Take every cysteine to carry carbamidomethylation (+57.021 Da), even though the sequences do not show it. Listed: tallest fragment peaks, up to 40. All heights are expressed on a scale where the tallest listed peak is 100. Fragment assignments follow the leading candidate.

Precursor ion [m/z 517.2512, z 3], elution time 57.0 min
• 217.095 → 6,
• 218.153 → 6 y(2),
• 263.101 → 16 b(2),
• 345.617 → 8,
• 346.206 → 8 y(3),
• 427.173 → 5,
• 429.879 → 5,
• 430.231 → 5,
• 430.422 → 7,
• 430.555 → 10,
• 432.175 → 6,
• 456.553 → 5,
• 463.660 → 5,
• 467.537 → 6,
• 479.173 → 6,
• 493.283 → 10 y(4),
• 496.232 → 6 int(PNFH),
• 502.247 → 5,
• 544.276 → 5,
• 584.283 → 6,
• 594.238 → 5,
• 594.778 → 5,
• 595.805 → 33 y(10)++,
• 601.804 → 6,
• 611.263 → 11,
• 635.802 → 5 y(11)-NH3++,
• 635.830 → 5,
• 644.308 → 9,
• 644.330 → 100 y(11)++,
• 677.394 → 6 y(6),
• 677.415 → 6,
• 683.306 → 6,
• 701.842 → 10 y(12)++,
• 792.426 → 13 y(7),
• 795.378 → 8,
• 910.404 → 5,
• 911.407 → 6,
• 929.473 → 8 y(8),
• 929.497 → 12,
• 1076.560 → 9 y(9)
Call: FDPNFHDALFQAK (0.99)
Modifications: none
Formula: C73H100N18O20
Theoretical neutral mass: 1548.7361 Da
Error: -2.8 ppm
Explained intensity: 57%
Observed mass: 1548.732 Da
Order taken from the database: A8-L9, A12-K13

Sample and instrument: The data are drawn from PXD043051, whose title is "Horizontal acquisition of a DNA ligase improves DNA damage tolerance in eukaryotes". The sample comes from Adineta vaga. Conditions of this sample: material: whole animal soluble protein extract. Enzyme used for proteolysis: trypsin. Recorded on timsTOF Pro.